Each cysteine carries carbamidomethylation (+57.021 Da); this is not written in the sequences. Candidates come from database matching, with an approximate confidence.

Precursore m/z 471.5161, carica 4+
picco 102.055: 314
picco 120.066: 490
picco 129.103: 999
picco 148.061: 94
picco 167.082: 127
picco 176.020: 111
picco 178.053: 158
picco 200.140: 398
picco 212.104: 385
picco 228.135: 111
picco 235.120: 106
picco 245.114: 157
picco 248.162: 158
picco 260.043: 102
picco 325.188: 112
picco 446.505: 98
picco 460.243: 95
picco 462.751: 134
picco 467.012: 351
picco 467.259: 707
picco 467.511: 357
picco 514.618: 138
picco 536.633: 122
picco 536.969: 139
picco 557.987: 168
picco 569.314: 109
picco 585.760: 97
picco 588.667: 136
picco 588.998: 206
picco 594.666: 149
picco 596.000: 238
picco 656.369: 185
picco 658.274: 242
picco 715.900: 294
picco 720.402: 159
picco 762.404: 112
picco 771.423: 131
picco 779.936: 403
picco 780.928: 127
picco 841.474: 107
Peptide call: PNIQAVRTQEKEQIKT
How sure: 0.90
Modifications: none; Calculated mass: 1882.0272 Da; Mass error: +4.3 ppm; Explained intensity: 56%; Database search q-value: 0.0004
Peak labels: 467.259 parent-NH3++++ | 120.066 y1 | 779.936 y13++ | 200.140 int(NI-CO) | 212.104 b2 | 467.511 parent-NH3++++ M+1 | 467.012 parent-H2O++++ | 102.055 y1-H2O | 715.900 y12++ | 596.000 y15+++ | 588.998 b15+++ M+1 | 557.987 y14+++ | 248.162 y2 | 588.667 b15+++ | 771.423 y13-NH3++ | 325.188 b3 | 228.135 int(NI)

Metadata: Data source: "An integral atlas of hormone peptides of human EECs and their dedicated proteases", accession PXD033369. Sample from Homo sapiens. No protease was added before measurement. Acquisition was done on Orbitrap Exploris 480.